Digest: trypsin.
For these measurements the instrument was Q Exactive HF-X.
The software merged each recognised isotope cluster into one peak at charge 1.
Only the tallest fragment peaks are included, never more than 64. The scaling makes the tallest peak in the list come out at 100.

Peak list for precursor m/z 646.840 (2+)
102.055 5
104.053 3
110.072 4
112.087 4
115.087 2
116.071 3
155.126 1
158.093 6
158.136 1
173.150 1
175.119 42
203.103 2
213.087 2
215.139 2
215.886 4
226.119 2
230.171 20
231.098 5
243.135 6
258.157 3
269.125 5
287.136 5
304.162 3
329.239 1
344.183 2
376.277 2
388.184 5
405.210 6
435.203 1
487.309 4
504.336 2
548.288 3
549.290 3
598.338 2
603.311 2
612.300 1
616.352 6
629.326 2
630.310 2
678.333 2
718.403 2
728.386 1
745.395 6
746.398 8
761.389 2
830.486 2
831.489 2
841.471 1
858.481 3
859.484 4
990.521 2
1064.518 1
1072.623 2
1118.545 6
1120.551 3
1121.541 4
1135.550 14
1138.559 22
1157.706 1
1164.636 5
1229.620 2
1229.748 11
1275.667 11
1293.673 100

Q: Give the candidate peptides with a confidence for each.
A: EK[+229.1629]EELMER
Match confidence: almost certain

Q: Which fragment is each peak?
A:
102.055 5 a(1)
104.053 3 imm(M)
110.072 4 ?
112.087 4 imm(R-NH3)
115.087 2 ?
116.071 3 ?
155.126 1 ?
158.093 6 y(1)-NH3
158.136 1 ?
173.150 1 ?
175.119 42 y(1)
203.103 2 ?
213.087 2 ?
215.139 2 ?
215.886 4 ?
226.119 2 ?
230.171 20 tag ion
231.098 5 ?
243.135 6 ?
258.157 3 ?
269.125 5 ?
287.136 5 y(2)-NH3
304.162 3 y(2)
329.239 1 ?
344.183 2 ?
376.277 2 ?
388.184 5 ?
405.210 6 ?
435.203 1 y(3)
487.309 4 b(2)
504.336 2 ?
548.288 3 y(4)
549.290 3 ?
598.338 2 b(3)-H2O
603.311 2 ?
612.300 1 ?
616.352 6 b(3)
629.326 2 ?
630.310 2 ?
678.333 2 ?
718.403 2 ?
728.386 1 ?
745.395 6 b(4)
746.398 8 ?
761.389 2 ?
830.486 2 a(5)
831.489 2 ?
841.471 1 ?
858.481 3 b(5)
859.484 4 ?
990.521 2 ?
1064.518 1 ?
1072.623 2 ?
1118.545 6 ?
1120.551 3 ?
1121.541 4 ?
1135.550 14 ?
1138.559 22 ?
1157.706 1 ?
1164.636 5 ?
1229.620 2 ?
1229.748 11 ?
1275.667 11 ?
1293.673 100 ?

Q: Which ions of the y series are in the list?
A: y1, y2, y3 and y4.

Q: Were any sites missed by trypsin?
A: The sequence shows 1: after K2.